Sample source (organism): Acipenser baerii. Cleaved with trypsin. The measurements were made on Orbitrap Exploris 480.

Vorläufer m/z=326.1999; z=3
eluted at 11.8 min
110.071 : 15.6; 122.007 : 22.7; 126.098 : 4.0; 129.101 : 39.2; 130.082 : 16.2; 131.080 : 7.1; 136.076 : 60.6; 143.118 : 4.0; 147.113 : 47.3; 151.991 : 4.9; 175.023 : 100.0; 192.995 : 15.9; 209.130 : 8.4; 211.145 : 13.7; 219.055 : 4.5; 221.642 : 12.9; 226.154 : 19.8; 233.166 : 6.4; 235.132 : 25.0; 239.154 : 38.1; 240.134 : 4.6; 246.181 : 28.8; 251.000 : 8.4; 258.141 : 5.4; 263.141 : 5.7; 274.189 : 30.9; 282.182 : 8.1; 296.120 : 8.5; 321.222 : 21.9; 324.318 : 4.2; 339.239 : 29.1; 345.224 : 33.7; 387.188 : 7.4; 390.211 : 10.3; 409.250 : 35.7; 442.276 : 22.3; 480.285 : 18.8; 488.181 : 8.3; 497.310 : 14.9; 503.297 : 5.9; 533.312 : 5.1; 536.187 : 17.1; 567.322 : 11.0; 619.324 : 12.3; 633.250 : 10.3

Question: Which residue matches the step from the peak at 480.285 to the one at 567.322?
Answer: Measured gap 87.037 versus residue mass 87.032: a match to serine (S).

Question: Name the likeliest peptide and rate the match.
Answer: KPLASAYVK
Certainty: 99%

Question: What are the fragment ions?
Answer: 147.113 y1; 246.181 y2; 409.250 y3; 480.285 y4; 567.322 y5; 226.154 b2; 339.239 b3; 497.310 b5; 129.101 y1-H2O; 209.130 b2-NH3; 321.222 b3-H2O; 282.182 internal PLA; 136.076 immonium Y

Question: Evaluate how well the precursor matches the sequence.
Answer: m/z (calc) = 326.1990; error = +2.6 ppm.

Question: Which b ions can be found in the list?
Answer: b2, b3 and b5.